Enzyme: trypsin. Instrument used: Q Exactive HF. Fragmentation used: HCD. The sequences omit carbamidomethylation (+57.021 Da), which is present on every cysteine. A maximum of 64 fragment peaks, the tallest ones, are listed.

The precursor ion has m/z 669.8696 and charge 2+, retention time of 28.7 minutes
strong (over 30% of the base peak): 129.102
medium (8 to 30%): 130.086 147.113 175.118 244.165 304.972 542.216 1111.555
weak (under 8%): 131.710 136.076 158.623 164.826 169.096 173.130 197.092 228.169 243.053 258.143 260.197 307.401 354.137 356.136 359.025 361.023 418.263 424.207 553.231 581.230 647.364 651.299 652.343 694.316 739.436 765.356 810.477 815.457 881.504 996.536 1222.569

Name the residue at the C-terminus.
Residue: lysine (K).

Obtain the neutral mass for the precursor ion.
1337.725 Da. Working: subtract the proton mass 1.00728 from the m/z, then multiply by 2.

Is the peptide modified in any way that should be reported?
None.

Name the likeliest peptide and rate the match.
VKDDAAAHIASLK (99%)

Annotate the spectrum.
y1 147.113
y2 260.197
y4 418.263
y7 739.436
y8 810.477
y9 881.504
y10 996.536
y11 1111.555
b2 228.169
y1-18 129.102
y1-17 130.086

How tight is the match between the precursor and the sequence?
The theoretical value, m/z 669.8724, yields a relative error of -4.2 ppm.

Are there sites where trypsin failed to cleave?
n = 1; after K2.

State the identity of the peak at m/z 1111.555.
You are looking at y11 at m/z 1111.555, which corresponds to the last 11 residues (DDAAAHIASLK), charge 1+.

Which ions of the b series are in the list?
b2.